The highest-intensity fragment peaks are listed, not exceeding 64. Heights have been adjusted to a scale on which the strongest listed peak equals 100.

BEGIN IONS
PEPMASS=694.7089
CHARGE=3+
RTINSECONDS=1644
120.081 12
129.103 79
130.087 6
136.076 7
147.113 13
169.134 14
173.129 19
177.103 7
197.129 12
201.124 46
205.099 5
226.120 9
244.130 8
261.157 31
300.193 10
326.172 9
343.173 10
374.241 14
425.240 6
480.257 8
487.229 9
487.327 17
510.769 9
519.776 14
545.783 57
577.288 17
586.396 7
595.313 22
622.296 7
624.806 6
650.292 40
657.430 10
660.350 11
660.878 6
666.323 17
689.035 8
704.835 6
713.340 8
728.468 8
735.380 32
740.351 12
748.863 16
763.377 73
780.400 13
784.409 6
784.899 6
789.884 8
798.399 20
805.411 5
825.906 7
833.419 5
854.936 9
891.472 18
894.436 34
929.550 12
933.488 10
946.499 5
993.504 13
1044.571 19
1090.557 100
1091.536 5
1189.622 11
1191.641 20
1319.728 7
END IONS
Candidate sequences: {"RADGSYIKFDSNAAVLLNK": "99%"}
PTMs: none; Bond coverage: 14 of 18; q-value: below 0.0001; Protein match: Large ribosomal subunit protein uL14 (rplN, Q72CH0); Protein's organism: Nitratidesulfovibrio vulgaris; Measured neutral mass: 2081.105 Da
Explained peaks: y1 147.11, y2 261.16, y3 374.24, y4 487.33, y5 586.40, y6 657.43, y7 728.47, y9 929.55, y10 1044.57, y11 1191.64, y12 1319.73, b3 343.17, b5 487.23, b6 650.29, b7 763.38, b8 891.47, b9²⁺ 519.78, b10²⁺ 577.29, b13²⁺ 713.34, b14²⁺ 748.86, b15²⁺ 798.40, b16²⁺ 854.94, y1-H2O 129.10, y1-NH3 130.09, y2-NH3 244.13, b9-H2O²⁺ 510.77, b13-NH3²⁺ 704.84, b14-NH3²⁺ 740.35, b15-NH3²⁺ 789.88, a6 622.30, a7 735.38, prec-NH3³⁺ 689.04, imm F 120.08, imm Y 136.08
Looks chimeric with: TVVPVEVADAAYR, charge 2, m/z 695.38; its peaks: b2 201.12, b3 300.19, y4 480.26, y6 666.32, y8 894.44, y9 993.50, y10 1090.56, y11 1189.62

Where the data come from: Species listed for the study: Nitratidesulfovibrio vulgaris str. Hildenborough and Methanococcus maripaludis S2. Sample details: material: whole cells; medium: CCMA medium, anaerobic, 37 °C; time: stationary phase. Digestion was done with trypsin. Spectra were acquired by HCD fragmentation; the instrument was Orbitrap Exploris 480.